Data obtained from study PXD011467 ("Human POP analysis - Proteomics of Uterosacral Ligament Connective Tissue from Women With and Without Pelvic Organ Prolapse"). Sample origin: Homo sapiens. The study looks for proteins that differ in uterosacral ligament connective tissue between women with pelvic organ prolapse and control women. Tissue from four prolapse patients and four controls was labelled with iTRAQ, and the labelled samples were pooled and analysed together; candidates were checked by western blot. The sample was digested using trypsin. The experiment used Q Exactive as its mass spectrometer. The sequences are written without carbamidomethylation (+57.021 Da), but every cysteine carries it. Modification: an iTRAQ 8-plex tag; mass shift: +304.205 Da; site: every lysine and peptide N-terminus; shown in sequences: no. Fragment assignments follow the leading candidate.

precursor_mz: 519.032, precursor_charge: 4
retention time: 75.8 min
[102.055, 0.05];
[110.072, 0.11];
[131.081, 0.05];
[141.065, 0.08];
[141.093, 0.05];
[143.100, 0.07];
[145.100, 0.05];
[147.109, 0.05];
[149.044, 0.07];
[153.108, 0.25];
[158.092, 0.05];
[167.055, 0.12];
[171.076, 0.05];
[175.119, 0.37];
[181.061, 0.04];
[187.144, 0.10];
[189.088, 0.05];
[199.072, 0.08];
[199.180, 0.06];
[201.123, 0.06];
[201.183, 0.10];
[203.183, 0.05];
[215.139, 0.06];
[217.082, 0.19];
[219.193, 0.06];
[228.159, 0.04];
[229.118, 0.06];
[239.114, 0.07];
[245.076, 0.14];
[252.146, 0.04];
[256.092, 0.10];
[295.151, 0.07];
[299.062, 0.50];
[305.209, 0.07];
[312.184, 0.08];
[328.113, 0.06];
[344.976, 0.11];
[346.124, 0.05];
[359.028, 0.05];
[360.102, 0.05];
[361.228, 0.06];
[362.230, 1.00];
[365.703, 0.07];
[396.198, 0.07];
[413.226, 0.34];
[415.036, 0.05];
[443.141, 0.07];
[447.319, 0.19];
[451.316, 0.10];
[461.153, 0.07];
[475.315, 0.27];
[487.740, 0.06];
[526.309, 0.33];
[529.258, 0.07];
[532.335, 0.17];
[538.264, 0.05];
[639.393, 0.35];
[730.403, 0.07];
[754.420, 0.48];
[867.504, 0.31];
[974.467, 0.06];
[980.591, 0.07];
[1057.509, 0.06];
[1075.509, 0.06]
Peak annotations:
- 175.12: y1
- 413.23: y3
- 526.31: y4
- 639.39: y5
- 754.42: y6
- 252.15: y6+++
- 867.50: y7
- 980.59: y8
- 362.23: b1
- 475.32: b2
- 532.34: b3
- 158.09: y1-NH3
- 295.15: y2-NH3
- 396.20: y3-NH3
- 730.40: b5-H2O
- 974.47: b7-H2O
- 1075.51: b8-H2O
- 447.32: a2
- 187.14: int. TI-CO
- 189.09: int. TD-CO
- 199.07: int. TD-H2O
- 201.12: int. ID-CO
- 215.14: int. TI
- 217.08: int. TD
- 229.12: int. ID
- 239.11: int. TH
- 245.08: int. DE
- 328.11: int. TDE-H2O
- 346.12: int. TDE
- 360.10: int. DED
- 461.15: int. TDED
- 102.06: immonium E
- 110.07: immonium H
Proposed peptides: {"GLGTDEDTIIDIITHR": 0.99}
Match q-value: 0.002; Source protein: Annexin A6 (ANXA6, P08133)